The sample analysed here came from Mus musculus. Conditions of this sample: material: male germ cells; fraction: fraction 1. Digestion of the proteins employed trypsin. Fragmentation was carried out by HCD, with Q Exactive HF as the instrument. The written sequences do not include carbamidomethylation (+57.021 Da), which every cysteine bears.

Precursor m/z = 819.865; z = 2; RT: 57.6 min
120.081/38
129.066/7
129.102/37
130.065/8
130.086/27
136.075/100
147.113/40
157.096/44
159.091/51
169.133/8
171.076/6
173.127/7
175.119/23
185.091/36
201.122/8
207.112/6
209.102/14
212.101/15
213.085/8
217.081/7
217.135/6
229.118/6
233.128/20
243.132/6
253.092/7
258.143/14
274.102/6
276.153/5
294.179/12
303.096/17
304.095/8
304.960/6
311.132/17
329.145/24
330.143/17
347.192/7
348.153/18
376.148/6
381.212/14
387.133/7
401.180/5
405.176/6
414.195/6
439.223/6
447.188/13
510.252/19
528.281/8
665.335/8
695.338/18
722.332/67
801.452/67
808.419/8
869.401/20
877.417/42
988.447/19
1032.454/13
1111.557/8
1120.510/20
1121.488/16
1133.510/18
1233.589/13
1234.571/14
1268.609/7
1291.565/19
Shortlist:
- SPYGTTYFPDYAEK, probability 99%
Modified residues: none
Chemical formula: C77H103N15O25
Protein match: Omega-amidase NIT2 (Nit2, Q9JHW2)
Taxon: Mus musculus
Order not fixed by the main ion series: S1-P2, P9-D10
Ion assignments:
120.081/38 "imm. F"
129.066/7 "unknown"
129.102/37 "y1-18"
130.065/8 "unknown"
130.086/27 "y1-17"
136.075/100 "imm. Y"
147.113/40 "y1"
157.096/44 "a2"
159.091/51 "unknown"
169.133/8 "unknown"
171.076/6 "unknown"
173.127/7 "unknown"
175.119/23 "unknown"
185.091/36 "b2"
201.122/8 "unknown"
207.112/6 "unknown"
209.102/14 "unknown"
212.101/15 "unknown"
213.085/8 "int. PD"
217.081/7 "unknown"
217.135/6 "unknown"
229.118/6 "unknown"
233.128/20 "unknown"
243.132/6 "unknown"
253.092/7 "unknown"
258.143/14 "y2-18"
274.102/6 "unknown"
276.153/5 "y2"
294.179/12 "unknown"
303.096/17 "unknown"
304.095/8 "unknown"
304.960/6 "unknown"
311.132/17 "unknown"
329.145/24 "unknown"
330.143/17 "b3-18"
347.192/7 "y3"
348.153/18 "b3"
376.148/6 "int. PDY"
381.212/14 "unknown"
387.133/7 "unknown"
401.180/5 "unknown"
405.176/6 "b4"
414.195/6 "unknown"
439.223/6 "unknown"
447.188/13 "int. PDYA"
510.252/19 "y4"
528.281/8 "unknown"
665.335/8 "unknown"
695.338/18 "unknown"
722.332/67 "y6"
801.452/67 "unknown"
808.419/8 "unknown"
869.401/20 "y7"
877.417/42 "unknown"
988.447/19 "unknown"
1032.454/13 "y8"
1111.557/8 "unknown"
1120.510/20 "unknown"
1121.488/16 "unknown"
1133.510/18 "y9"
1233.589/13 "unknown"
1234.571/14 "y10"
1268.609/7 "unknown"
1291.565/19 "y11"